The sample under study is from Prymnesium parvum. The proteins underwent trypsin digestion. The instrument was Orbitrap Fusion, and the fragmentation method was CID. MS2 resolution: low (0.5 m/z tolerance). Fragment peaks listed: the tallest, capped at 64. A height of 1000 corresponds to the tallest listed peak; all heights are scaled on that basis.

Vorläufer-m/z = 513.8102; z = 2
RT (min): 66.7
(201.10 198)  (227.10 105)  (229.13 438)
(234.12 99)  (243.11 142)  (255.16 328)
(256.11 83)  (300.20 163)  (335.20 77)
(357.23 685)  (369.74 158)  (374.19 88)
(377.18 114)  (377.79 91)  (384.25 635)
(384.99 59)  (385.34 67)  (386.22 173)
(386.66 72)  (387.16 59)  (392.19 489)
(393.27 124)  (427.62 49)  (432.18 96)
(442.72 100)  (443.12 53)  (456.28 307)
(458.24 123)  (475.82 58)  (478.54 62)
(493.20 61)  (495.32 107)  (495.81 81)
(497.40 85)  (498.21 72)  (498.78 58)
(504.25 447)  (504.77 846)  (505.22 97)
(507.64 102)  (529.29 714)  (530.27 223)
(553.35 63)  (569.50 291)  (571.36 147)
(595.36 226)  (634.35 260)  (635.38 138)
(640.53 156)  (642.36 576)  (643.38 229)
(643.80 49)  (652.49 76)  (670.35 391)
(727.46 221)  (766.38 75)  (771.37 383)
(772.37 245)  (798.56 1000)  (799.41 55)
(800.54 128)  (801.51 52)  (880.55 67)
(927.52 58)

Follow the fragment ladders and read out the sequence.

In neutral form, the 2+ precursor at m/z 513.8102 has a mass of 1025.606 Da.

Here is the y series, read from the C-terminus and starting from water plus a proton (19.018):
y ion 357.23: +338.21 = a stretch of undetermined residues
y ion 456.28: +99.05 = V
y ion 569.50: +113.22 = L/I
y ion 640.53: +71.03 = A
y ion 727.46: +86.93 = S
y ion 798.56: +71.10 = A
y ion 927.52: +128.96 = E
Last y ion to whole peptide (MH+): 99.09 = V

b-ion series, N-terminus onward, starting at 1.007 (a proton):
b2 229.13: +228.12 = a gap (could be D + L/I, or E + V, or M + P, or N + N, in either order)
b3 300.20: +71.07 = A
b4 387.16: +86.96 = S
b5 458.24: +71.08 = A
b6 571.36: +113.12 = L/I
b7 670.35: +98.99 = V
b9 880.55: +210.20 = a gap (could be L/I + P, in either order)
The last b ion falls 128.05 short of MH+ minus water, which corresponds to K/Q

Together the steps give VEASALV[210.20](K/Q), with each open stretch written as its mass. Mass does not tell L from I, so L stands for either.

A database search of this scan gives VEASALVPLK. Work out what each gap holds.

210.20 = PL (calculated 210.137)
Peptide mass: 1025.612 Da (calculated).

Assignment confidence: 99%
Peak assignments: 357.23 = y3 | 456.28 = y4 | 569.50 = y5 | 640.53 = y6 | 727.46 = y7 | 798.56 = y8 | 927.52 = y9 | 229.13 = b2 | 300.20 = b3 | 387.16 = b4 | 458.24 = b5 | 571.36 = b6 | 670.35 = b7 | 880.55 = b9 | 553.35 = b6-H2O | 652.49 = b7-H2O | 201.10 = a2 | 504.77 = prec-H2O++ | 799.41 = y8 M+1